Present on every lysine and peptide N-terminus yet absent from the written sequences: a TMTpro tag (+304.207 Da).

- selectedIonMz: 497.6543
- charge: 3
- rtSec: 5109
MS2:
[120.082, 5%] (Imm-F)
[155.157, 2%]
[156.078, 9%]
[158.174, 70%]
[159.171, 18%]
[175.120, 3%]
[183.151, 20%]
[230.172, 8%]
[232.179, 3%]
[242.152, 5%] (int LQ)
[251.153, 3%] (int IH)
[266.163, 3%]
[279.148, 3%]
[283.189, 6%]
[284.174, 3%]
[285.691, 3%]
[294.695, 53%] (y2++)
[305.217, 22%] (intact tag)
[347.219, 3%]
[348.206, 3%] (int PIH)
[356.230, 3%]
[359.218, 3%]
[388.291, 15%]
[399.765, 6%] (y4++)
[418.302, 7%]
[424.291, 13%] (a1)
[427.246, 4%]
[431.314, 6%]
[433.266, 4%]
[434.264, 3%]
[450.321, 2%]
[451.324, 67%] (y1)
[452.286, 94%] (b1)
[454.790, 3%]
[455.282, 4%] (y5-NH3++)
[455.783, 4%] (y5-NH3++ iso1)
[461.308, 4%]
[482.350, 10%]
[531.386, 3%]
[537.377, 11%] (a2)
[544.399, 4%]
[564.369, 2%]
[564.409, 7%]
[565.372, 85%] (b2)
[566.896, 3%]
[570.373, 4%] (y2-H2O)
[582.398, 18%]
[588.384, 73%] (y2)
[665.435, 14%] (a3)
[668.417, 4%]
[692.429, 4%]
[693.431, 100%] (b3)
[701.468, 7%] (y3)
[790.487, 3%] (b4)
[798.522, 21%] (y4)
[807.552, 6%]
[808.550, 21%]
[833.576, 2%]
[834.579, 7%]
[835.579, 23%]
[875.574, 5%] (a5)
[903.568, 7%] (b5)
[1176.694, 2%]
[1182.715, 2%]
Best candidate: FLQPIHK (99%)
Modified residues: only the fixed ones | Error: +9.7 ppm | Explained intensity: 65% | Backbone bonds with an ion: 6 of 6 | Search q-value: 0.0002 | Protein: Protein transport protein Sec23B (Sec23b, Q9D662) | Protein positions: 231-237 | Organism: Mus musculus | Stretches of unproven order: none

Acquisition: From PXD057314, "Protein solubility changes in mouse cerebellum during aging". This sample is of Mus musculus origin. Protease for the digest: trypsin. Instrument and fragmentation method: Orbitrap Exploris 480, HCD.